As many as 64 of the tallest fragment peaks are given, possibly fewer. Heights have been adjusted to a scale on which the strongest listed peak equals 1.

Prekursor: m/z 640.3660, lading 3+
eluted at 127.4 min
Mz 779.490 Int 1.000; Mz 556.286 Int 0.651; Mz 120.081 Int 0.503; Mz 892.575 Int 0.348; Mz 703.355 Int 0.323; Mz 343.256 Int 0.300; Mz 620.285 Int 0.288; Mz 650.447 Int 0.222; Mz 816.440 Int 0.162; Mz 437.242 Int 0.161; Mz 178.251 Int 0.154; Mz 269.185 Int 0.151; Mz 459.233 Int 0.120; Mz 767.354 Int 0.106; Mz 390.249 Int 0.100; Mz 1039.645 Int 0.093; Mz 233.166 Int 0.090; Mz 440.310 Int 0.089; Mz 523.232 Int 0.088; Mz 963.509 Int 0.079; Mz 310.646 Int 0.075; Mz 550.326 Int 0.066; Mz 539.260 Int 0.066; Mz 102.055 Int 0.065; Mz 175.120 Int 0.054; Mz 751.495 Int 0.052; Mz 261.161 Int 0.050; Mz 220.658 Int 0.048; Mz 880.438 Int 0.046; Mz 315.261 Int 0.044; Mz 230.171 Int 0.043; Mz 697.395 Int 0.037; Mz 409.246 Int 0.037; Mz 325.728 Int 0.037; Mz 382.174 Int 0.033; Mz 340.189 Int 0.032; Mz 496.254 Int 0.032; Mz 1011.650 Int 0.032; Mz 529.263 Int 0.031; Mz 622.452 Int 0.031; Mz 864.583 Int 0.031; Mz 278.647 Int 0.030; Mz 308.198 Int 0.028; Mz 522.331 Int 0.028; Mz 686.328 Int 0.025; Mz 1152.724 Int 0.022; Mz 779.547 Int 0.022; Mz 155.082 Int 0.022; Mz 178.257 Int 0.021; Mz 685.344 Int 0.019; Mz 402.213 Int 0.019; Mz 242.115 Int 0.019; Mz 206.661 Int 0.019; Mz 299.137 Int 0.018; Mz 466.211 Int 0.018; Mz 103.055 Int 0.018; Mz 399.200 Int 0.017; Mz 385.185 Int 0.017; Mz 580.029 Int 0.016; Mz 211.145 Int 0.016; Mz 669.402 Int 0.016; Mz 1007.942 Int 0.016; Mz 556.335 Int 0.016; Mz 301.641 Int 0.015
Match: (+229.16)-LPPIELFLFPGSGM(+15.99)R - 99%
Precursor error: +9.0 ppm
Backbone bonds with an ion: 11 of 14
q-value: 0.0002
Organism: Desulfitobacterium hafniense
Residues whose order the peaks leave open: P3-I4, S12-M14
Fragment annotation:
175.12 y1
466.21 y4
523.23 y5
620.29 y6
310.65 y6++
767.35 y7
880.44 y8
343.26 b1
440.31 b2
650.45 b4
779.49 b5
892.58 b6
1039.65 b7
1152.72 b8
402.21 y4-CH4SO
459.23 y5-CH4SO
556.29 y6-CH4SO
278.65 y6-CH4SO++
301.64 y6-H2O++
703.36 y7-CH4SO
816.44 y8-CH4SO
963.51 y9-CH4SO
315.26 a1
622.45 a4
751.50 a5
864.58 a6
1011.65 a7
155.08 internal-PG
211.15 internal-PI
233.17 internal-LF-CO
242.12 internal-PGS
261.16 internal-LF
299.14 internal-PGSG
308.20 internal-PPI
340.19 internal-PIE
437.24 internal-PPIE
550.33 internal-PPIEL
697.40 internal-PPIELF
102.06 immonium E
120.08 immonium F
230.17 intact tag

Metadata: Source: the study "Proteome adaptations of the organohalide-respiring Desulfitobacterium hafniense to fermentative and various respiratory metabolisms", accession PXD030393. Species: Desulfitobacterium hafniense DCB-2. Conditions of this sample: strain: DCB-2; material: cells; extract: OFF-Gel peptide fraction; fraction: 07. Digestion of the proteins employed trypsin. Which instrument and fragmentation? Orbitrap Fusion Lumos and HCD.